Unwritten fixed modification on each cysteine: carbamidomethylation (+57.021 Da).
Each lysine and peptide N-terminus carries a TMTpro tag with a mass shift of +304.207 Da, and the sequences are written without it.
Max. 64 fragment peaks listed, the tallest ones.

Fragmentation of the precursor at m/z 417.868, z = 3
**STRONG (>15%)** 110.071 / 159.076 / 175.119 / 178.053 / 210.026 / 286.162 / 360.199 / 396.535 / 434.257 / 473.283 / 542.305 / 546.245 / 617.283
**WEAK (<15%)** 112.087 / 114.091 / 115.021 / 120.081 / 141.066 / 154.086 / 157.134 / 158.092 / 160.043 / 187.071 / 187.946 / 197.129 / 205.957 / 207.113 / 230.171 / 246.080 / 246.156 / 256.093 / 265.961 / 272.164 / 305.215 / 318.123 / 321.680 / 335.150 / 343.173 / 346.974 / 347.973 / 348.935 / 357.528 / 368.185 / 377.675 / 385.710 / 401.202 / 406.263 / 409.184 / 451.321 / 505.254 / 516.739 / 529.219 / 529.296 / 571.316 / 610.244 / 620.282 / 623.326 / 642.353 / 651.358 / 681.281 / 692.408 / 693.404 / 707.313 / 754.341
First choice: EHAQM[+15.9949]CR [99%]
Modifications: oxidation on M5
Share of listed intensity explained: 46%
Cleavages seen: 6 of 6
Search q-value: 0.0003
Measured neutral mass: 1250.582 Da
Residues the ladder does not order: none
Ion assignments:
m/z 110.071: immonium H
m/z 112.087: immonium R-NH3
m/z 158.092: y1-NH3+
m/z 175.119: y1+
m/z 286.162: b2++
m/z 305.215: tag ion
m/z 318.123: y2-NH3+
m/z 321.680: b3++
m/z 335.150: y2+
m/z 385.710: b4++
m/z 396.535: parent-CH4SO+++
m/z 406.263: a1+
m/z 434.257: b1+
m/z 546.245: y4-CH4SO+
m/z 571.316: b2+
m/z 610.244: y4+
m/z 617.283: y5-CH4SO+
m/z 642.353: b3+
m/z 681.281: y5+
m/z 754.341: y6-CH4SO+

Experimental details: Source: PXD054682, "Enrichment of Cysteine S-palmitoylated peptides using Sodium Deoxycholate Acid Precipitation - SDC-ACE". Species listed for the study: Acyrthosiphon pisum and Mus musculus. Sample conditions: material: tissue membrane protein fraction (pooled TMT mix of six tissues); tmt channels: kidney, heart, brain, liver, brown adipose tissue, white adipose tissue (2 replicates each), tissue mixture; extract: SDC-ACE enriched de-palmitoylated peptides; method: TMTpro labelling, high pH RP fractionation, Orbitrap Exploris 480, HCD; fraction: high pH fraction 05. Cleavage enzyme: trypsin. Dissociation method: HCD.